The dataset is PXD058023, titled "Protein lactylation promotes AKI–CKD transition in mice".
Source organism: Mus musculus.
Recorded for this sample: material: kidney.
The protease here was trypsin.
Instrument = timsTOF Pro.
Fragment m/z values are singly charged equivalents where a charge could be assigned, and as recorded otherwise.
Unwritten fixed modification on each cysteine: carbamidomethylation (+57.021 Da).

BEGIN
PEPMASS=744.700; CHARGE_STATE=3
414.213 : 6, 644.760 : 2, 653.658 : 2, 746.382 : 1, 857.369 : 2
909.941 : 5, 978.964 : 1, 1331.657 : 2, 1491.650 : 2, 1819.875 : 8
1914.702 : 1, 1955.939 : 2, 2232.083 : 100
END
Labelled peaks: 857.369 -> y6+, 909.941 -> y14++, 1955.939 -> y15+, 414.213 -> b3+, 2232.083 -> precursor+
Top candidate: YLHPSSYTK(+86.04)VIHECQQR (prob. 35%)
Precursor neutral mass: 2231.078 Da